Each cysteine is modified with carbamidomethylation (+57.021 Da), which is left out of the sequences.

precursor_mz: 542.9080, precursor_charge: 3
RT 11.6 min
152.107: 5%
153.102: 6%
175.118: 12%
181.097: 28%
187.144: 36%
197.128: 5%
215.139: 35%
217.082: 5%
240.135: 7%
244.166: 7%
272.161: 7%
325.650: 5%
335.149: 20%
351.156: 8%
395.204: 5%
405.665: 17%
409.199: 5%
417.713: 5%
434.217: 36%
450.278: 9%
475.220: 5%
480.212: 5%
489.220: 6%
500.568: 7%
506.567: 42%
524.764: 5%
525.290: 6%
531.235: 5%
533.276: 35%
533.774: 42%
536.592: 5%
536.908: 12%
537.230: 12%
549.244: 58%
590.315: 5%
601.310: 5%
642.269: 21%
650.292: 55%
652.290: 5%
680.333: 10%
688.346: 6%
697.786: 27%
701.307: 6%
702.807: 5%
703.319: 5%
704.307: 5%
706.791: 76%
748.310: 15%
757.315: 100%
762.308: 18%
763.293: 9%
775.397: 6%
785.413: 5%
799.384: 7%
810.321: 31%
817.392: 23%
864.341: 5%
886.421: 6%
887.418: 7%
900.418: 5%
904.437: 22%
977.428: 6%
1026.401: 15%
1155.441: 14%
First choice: LTEKESECTDVCR
Reliability: 99%
Lower-ranked matches: none in contention
Elemental formula: C63H107N19O27S2 | Error: -0.2 ppm | Matched intensity: 65% | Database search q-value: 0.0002 | Protein match: Solute carrier organic anion transporter family member 1A1 (Slco1a1, Q9QXZ6) | Organism: Mus musculus
Fragment annotation:
175.12 y(1)
187.14 a(2)
197.13 b(2)-H2O
215.14 b(2)
217.08 int ES
325.65 y(5)(2+)
335.15 y(2)
405.67 y(6)(2+)
409.20 b(7)(2+)
434.22 y(3)
480.21 b(8)-H2O(2+)
489.22 b(8)(2+)
531.24 y(4)-H2O
536.91 parent-H2O(3+)
537.23 parent-NH3(3+)
549.24 y(4)
642.27 y(10)(2+)
650.29 y(5)
688.35 b(6)
697.79 y(11)-H2O(2+)
706.79 y(11)(2+)
748.31 y(12)-H2O(2+)
757.32 y(12)(2+)
799.38 b(7)-H2O
810.32 y(6)
817.39 b(7)
977.43 b(8)
1026.40 y(8)
1155.44 y(9)

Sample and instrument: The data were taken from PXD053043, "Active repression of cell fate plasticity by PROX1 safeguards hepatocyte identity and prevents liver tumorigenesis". The sample under study is from Mus musculus. Nuclei isolated from liver or hippocampus; PROX1 or control IgG immunoprecipitation on Protein A/G beads; trypsin digestion by autoSP3; nanoLC C18 60 min gradient, Orbitrap Exploris 480, data-dependent acquisition, MaxQuant label-free quantification. Conditions of this sample: strain: C57BL/6N; extract: nuclear lysate immunoprecipitation. The proteins had been digested by trypsin. Instrument: Orbitrap Exploris 480 (fragmentation by HCD).